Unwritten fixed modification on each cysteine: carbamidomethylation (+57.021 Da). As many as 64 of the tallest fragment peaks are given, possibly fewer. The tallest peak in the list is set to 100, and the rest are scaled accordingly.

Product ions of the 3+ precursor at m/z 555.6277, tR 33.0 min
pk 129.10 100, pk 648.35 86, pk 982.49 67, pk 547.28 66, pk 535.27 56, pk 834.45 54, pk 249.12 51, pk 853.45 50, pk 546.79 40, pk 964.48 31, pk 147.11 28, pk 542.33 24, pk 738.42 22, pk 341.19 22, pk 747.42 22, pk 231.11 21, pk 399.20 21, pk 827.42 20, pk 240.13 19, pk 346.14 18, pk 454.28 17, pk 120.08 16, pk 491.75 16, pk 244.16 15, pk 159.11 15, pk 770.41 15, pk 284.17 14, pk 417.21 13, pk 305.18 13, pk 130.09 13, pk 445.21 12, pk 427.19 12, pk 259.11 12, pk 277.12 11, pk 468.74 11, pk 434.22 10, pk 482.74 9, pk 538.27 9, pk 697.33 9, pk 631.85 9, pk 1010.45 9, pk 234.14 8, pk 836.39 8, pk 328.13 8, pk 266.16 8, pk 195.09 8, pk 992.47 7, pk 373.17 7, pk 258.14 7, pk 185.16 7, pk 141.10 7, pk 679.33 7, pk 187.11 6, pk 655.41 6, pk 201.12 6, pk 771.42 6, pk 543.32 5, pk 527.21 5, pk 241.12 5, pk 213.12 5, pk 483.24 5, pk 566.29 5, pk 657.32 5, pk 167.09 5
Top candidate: IVEHSMPTDIGLQPK
Conf.: 90%
Elemental formula: C73H121N19O23S | Calculated monoisotopic mass: 1663.8603 Da | Error: +0.6 ppm | Matched intensity: 19% | Protein: Tudor domain-containing protein (CELE_F32E10.5, Q19971) | Species: Caenorhabditis elegans | Neutral mass: 1663.861 Da
Ions assigned:
pk 129.10 100 [y1-H2O], pk 648.35 86 [unknown], pk 982.49 67 [unknown], pk 547.28 66 [unknown], pk 535.27 56 [unknown], pk 834.45 54 [unknown], pk 249.12 51 [unknown], pk 853.45 50 [unknown], pk 546.79 40 [unknown], pk 964.48 31 [unknown], pk 147.11 28 [y1], pk 542.33 24 [y5], pk 738.42 22 [unknown], pk 341.19 22 [unknown], pk 747.42 22 [unknown], pk 231.11 21 [unknown], pk 399.20 21 [unknown], pk 827.42 20 [unknown], pk 240.13 19 [b4++], pk 346.14 18 [unknown], pk 454.28 17 [unknown], pk 120.08 16 [unknown], pk 491.75 16 [unknown], pk 244.16 15 [y2], pk 159.11 15 [unknown], pk 770.41 15 [unknown], pk 284.17 14 [unknown], pk 417.21 13 [unknown], pk 305.18 13 [unknown], pk 130.09 13 [y1-NH3], pk 445.21 12 [unknown], pk 427.19 12 [unknown], pk 259.11 12 [unknown], pk 277.12 11 [unknown], pk 468.74 11 [unknown], pk 434.22 10 [unknown], pk 482.74 9 [unknown], pk 538.27 9 [unknown], pk 697.33 9 [b6], pk 631.85 9 [unknown], pk 1010.45 9 [b9], pk 234.14 8 [unknown], pk 836.39 8 [unknown], pk 328.13 8 [unknown], pk 266.16 8 [unknown], pk 195.09 8 [unknown], pk 992.47 7 [unknown], pk 373.17 7 [unknown], pk 258.14 7 [unknown], pk 185.16 7 [a2], pk 141.10 7 [unknown], pk 679.33 7 [unknown], pk 187.11 6 [unknown], pk 655.41 6 [y6], pk 201.12 6 [unknown], pk 771.42 6 [unknown], pk 543.32 5 [unknown], pk 527.21 5 [unknown], pk 241.12 5 [unknown], pk 213.12 5 [unknown], pk 483.24 5 [unknown], pk 566.29 5 [b5], pk 657.32 5 [unknown], pk 167.09 5 [unknown]

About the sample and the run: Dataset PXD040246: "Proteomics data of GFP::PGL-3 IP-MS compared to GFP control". The sample was obtained from Caenorhabditis elegans. Experimental condition: material: embryos; treatment: heat stress (26 °C); extract: GFP-Trap immunoprecipitation. Protease for the digest: trypsin. Instrument and fragmentation method: Orbitrap Exploris 480, HCD.